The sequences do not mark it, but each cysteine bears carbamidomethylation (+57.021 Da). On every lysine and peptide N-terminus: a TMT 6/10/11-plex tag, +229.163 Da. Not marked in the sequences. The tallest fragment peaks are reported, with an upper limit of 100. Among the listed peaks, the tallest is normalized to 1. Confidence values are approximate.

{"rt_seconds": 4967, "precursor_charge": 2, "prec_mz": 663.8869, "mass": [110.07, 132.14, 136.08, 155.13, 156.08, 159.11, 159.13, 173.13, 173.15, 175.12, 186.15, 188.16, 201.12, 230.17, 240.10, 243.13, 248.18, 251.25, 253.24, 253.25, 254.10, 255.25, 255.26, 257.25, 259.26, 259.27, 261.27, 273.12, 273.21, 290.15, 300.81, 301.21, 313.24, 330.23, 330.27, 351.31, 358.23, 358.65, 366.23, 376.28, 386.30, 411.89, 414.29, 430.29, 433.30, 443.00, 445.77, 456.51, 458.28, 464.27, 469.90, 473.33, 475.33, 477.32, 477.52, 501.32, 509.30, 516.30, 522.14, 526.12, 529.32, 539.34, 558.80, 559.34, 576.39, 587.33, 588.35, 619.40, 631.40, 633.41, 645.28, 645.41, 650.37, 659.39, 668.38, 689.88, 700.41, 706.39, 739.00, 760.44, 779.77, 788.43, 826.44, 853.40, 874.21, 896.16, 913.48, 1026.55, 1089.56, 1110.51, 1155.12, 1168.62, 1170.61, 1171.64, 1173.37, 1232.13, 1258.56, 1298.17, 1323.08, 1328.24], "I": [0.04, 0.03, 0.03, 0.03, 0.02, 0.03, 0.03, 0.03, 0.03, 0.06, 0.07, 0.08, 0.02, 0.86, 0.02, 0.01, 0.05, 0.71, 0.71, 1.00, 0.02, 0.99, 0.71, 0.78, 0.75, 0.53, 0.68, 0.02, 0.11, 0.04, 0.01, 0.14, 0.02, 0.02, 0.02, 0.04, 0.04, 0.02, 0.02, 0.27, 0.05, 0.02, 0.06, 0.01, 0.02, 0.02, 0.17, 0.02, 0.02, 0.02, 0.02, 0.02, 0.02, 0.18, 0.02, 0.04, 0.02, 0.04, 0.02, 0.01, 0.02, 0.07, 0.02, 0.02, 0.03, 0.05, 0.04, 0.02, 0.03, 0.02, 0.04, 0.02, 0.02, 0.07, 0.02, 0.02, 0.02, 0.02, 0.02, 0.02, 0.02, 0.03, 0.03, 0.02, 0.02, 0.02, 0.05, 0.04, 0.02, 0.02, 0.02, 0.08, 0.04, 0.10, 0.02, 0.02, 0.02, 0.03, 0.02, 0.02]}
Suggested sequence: ALSSAEYK
Certainty: good
Mass error: -0.3 ppm
Share of listed intensity explained: 18%
Backbone bonds with an ion: 7 of 7
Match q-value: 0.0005
Measured neutral mass: 1325.759 Da
Matched peaks:
230.17 → cleaved tag
376.28 → y1
301.21 → b1
273.21 → a1
539.34 → y2
659.39 → b5
414.29 → b2
913.48 → y6
386.30 → a2
501.32 → b3
588.35 → b4
1026.55 → y7
826.44 → y5
788.43 → b6
136.08 → immonium Y
631.40 → a5
473.33 → a3
668.38 → y3
760.44 → a6
650.37 → y3-H2O

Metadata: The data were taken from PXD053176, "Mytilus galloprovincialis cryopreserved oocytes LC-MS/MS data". The sample material stems from Mytilus galloprovincialis. The sample: material: oocytes; multiplexed conditions: seawater control, DMSO 1.5 M, ethylene glycol 1.5 M, each cryoprotectant with flash freezing or monitored slow freezing; fraction: 4. Proteins were subjected to digestion with trypsin. The instrument was LTQ Orbitrap Elite.